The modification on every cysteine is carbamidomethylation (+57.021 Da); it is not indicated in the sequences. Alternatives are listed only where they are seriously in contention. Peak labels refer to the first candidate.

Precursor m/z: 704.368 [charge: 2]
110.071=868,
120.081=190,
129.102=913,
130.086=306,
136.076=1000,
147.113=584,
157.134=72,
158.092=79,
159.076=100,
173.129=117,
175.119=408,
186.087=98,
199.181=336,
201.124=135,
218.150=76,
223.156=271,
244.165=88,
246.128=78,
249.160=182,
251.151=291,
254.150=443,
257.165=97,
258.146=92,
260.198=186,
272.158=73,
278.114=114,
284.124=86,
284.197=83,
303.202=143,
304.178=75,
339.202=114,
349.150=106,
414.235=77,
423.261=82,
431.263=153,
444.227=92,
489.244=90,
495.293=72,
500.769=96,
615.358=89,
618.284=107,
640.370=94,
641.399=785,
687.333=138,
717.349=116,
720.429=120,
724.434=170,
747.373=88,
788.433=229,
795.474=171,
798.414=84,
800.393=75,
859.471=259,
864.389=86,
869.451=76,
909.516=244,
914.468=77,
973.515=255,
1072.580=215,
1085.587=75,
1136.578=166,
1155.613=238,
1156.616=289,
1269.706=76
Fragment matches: 129.102 y1-H2O+, 130.086 y1-NH3+, 136.076 Imm-Y, 147.113 y1+, 159.076 b2+, 244.165 a3+, 254.150 b3-H2O+, 272.158 b3+, 303.202 y3+, 339.202 int(PIQ), 349.150 int(YNA), 414.235 y4-NH3+, 431.263 y4+, 495.293 int(PIQGV), 641.399 y6+, 724.434 y7-CH4SO+, 788.433 y7+, 795.474 y8-CH4SO+, 800.393 b8-CH4SO+, 859.471 y8+, 864.389 b8+, 909.516 y9-CH4SO+, 973.515 y9+, 1072.580 y10-CH4SO+, 1136.578 y10+
Rank 1: ASIYNAM(+15.99)PIQGVK
Estimated probability: 99%
Mods: oxidation on M7 | Elemental formula: C62H102N16O19S | Share of listed intensity explained: 53% | Bond coverage: 10 of 12 | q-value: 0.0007

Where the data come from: Proteins were cut into peptides with trypsin. MS2 spectra: HCD, acquired on Orbitrap Exploris 480.